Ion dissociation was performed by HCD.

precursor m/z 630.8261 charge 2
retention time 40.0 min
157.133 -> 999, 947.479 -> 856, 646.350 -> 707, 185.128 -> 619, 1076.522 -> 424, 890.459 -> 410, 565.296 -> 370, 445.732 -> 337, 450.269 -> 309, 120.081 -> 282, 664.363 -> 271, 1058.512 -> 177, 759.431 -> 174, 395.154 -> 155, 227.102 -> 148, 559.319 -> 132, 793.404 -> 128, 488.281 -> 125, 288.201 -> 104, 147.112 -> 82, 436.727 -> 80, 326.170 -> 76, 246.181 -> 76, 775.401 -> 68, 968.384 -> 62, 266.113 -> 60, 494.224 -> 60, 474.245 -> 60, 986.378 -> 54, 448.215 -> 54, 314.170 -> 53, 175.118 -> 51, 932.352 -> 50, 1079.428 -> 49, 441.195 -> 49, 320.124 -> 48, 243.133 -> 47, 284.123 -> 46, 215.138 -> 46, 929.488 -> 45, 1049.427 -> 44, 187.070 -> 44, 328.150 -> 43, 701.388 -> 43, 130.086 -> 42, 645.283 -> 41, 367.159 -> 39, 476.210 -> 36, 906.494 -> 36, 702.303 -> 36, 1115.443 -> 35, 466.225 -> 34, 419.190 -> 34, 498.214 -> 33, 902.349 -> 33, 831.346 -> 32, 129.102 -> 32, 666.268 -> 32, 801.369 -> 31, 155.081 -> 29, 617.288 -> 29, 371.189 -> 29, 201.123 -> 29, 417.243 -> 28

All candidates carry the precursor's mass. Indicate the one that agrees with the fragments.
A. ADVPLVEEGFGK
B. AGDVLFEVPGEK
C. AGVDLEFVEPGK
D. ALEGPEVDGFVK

D, namely ALEGPEVDGFVK.

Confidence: 0.99
Annotated peaks: 120.081 -> immonium F, 129.102 -> y1-H2O, 130.086 -> y1-NH3, 147.112 -> y1, 155.081 -> int GP, 157.133 -> a2, 185.128 -> b2, 187.070 -> int EG, 215.138 -> int LE-CO, 227.102 -> int PE, 243.133 -> int LE, 246.181 -> y2, 266.113 -> int EGP-H2O, 284.123 -> int EGP, 314.170 -> b3, 320.124 -> int DGF, 326.170 -> int PEV, 371.189 -> b4, 419.190 -> int VDGF, 436.727 -> y8-H2O^2, 441.195 -> int PEVD, 445.732 -> y8^2, 450.269 -> y4, 474.245 -> y9^2, 498.214 -> int PEVDG, 565.296 -> y5, 645.283 -> int PEVDGF, 646.350 -> y6-H2O, 664.363 -> y6, 775.401 -> y7-H2O, 793.404 -> y7, 890.459 -> y8, 947.479 -> y9, 1058.512 -> y10-H2O, 1076.522 -> y10